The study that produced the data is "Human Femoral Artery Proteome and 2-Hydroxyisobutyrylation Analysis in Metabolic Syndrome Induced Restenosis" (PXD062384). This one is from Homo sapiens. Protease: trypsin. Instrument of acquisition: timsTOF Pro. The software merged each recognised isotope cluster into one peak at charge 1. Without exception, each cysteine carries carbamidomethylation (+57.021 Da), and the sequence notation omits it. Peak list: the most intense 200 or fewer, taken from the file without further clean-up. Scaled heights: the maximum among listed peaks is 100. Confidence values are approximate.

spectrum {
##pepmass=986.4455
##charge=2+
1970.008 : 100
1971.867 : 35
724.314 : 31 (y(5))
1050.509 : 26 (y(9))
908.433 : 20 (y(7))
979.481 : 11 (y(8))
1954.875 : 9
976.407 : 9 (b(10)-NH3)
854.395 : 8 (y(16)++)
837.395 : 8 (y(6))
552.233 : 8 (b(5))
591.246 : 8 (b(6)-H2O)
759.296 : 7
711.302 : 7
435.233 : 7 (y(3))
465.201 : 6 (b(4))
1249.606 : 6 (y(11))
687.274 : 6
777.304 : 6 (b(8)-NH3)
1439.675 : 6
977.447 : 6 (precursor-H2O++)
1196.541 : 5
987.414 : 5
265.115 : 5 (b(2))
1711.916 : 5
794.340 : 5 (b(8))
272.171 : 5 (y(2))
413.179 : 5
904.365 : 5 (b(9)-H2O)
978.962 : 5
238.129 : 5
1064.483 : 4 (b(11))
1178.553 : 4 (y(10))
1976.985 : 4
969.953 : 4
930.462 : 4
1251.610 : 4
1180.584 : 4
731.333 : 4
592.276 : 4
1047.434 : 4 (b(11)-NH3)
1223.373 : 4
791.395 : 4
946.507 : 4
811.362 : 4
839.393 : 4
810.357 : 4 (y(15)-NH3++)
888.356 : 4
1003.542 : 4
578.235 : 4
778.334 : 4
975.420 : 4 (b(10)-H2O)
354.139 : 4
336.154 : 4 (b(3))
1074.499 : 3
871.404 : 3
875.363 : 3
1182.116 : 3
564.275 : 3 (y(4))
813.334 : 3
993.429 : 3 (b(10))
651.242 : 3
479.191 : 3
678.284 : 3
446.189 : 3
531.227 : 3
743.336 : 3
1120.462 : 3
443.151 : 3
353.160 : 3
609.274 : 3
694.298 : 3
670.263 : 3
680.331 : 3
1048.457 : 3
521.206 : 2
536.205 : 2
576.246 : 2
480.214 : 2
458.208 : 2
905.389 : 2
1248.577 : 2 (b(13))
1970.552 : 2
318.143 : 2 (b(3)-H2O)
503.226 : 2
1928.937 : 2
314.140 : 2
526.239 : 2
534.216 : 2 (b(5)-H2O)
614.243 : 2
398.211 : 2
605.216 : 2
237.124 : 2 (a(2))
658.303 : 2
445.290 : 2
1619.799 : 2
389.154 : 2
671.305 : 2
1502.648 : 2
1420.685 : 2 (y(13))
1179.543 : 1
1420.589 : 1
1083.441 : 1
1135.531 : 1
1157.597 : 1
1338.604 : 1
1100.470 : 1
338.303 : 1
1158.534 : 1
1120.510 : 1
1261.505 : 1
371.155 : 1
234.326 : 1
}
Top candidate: TYAESGNAQAAAICEYPR
How sure: very high
Modified residues: only the fixed ones
Formula: C83H126N24O30S
Calculated monoisotopic mass: 1970.8792 Da
Mass error: -1.4 ppm
Explained intensity: 37%
Cleavages seen: 14 of 17
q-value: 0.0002
Protein match: Peroxidasin homolog (PXDN, Q92626)
Protein positions: 209-226
Species: Homo sapiens
Order taken from the database: T1-Y2, G6-N7, P17-R18